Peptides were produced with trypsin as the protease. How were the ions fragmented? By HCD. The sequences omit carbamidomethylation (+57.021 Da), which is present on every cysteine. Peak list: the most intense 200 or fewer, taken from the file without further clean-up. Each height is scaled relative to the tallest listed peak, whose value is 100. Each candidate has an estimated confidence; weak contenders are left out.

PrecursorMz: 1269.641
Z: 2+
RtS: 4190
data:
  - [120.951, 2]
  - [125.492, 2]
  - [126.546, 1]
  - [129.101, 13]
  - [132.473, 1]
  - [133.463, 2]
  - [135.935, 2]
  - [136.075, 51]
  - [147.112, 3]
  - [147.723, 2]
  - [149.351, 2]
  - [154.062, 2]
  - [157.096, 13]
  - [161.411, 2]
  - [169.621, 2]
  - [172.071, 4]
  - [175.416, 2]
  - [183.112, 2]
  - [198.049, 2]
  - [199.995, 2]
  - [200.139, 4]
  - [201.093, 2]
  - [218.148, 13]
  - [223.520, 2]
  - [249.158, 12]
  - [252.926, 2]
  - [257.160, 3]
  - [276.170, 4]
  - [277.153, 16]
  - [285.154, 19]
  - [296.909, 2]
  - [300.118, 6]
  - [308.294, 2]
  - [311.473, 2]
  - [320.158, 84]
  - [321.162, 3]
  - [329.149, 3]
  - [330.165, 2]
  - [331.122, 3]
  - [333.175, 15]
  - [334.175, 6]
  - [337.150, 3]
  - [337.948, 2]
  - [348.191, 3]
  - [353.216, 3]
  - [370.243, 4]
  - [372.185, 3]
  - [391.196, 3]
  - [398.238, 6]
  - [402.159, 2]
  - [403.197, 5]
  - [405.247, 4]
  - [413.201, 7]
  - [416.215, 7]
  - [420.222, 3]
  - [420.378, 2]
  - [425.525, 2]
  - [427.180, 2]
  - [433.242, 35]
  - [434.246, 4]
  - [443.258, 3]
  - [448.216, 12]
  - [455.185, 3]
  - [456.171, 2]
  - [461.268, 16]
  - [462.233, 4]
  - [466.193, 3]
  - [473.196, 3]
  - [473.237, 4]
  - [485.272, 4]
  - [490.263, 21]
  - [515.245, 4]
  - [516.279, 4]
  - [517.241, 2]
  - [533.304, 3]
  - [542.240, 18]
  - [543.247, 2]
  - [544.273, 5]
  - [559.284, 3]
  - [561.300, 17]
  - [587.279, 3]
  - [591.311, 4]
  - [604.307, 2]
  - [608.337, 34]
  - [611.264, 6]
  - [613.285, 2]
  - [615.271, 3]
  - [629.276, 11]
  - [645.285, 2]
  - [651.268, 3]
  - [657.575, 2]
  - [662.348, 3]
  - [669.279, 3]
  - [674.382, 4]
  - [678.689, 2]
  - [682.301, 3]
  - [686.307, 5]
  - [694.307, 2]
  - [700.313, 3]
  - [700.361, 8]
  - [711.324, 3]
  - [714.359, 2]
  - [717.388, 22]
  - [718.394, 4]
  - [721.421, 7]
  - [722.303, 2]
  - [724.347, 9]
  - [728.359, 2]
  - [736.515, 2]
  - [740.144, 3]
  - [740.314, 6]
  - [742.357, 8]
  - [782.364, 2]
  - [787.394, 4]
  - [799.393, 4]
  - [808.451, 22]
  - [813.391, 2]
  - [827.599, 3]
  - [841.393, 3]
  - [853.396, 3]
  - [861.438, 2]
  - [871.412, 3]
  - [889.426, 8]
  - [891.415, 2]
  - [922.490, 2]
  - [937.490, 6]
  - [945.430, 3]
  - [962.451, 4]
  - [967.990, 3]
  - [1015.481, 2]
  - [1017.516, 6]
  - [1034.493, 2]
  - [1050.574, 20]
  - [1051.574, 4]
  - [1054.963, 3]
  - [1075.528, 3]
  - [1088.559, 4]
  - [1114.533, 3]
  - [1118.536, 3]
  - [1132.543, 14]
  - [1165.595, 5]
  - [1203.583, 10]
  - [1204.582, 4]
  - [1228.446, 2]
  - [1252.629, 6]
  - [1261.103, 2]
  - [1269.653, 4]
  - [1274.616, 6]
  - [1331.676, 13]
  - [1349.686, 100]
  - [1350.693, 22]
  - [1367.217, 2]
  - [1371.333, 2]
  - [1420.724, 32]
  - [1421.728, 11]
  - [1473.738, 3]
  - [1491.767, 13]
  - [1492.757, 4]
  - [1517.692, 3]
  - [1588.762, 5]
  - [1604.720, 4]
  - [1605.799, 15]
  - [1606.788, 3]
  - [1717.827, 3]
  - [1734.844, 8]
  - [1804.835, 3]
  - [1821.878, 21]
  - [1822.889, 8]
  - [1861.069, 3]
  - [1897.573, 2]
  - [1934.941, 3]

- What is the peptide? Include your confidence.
  - (carb)-LYIGNLSENAAPSDLESIFKDAK | 99%

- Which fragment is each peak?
  1349.686 is y12; 320.158 is b2; 136.075 is immonium Y; 433.242 is b3; 608.337 is y5; 1420.724 is y13; 1350.693 is y12 13C; 717.388 is b6; 808.451 is y7; 1821.878 is y17; 490.263 is b4; 1050.574 is y9; 285.154 is internal-IGN; 542.240 is internal-PSDLE; 461.268 is y4; 277.153 is internal-YI; 333.175 is y3; 1605.799 is y15; 1331.676 is y12-H2O; 129.101 is a1; 157.096 is b1; 218.148 is y2; 1491.767 is y14; 448.216 is internal-YIGN; 249.158 is internal-YI-CO; 1421.728 is y13 13C; 629.276 is internal-PSDLES; 1734.844 is y16; 700.361 is b6-NH3; 1822.889 is y17 13C; 721.421 is y6; 413.201 is internal-PSDL; 398.238 is internal-IGNL; 1252.629 is y11; 334.175 is internal-YIG; 300.118 is internal-PSD; 937.490 is y8; 1165.595 is y10; 1588.762 is y15-NH3; 1051.574 is y9 13C; 591.311 is y5-NH3; 434.246 is b3 13C; 1492.757 is y14 13C; 462.233 is internal-FKDA; 200.139 is y2-H2O; 405.247 is a3; 172.071 is internal-GN; 276.170 is internal-FK; 787.394 is b7-NH3; 718.394 is b6 13C; 1118.536 is b10; 443.258 is y4-H2O; 147.112 is y1; 391.196 is internal-FKD; 967.990 is y18 2+; 1717.827 is y16-NH3; 1934.941 is y18; 1804.835 is y17-NH3; 331.122 is internal-SEN; 587.279 is b5-NH3; 321.162 is b2 13C; 348.191 is internal-SIF; 372.185 is internal-GNLS; 1473.738 is y14-H2O; 604.307 is b5; 402.159 is internal-SENA; 330.165 is internal-LSE; 543.247 is internal-PSDLE 13C

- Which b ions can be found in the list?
  b1, b2, b3, b4, b5, b6 and b10.

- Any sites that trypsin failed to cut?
  The chain stayed uncut after K20, which makes 1.

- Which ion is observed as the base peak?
  The signal at m/z 1349.686 corresponds to y12, namely the last 12 residues (PSDLESIFKDAK), charge 1+.

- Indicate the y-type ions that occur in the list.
  y1, y2, y3, y4, y5, y6, y7, y8, y9, y10, y11, y12, y13, y14, y15, y16, y17 and y18.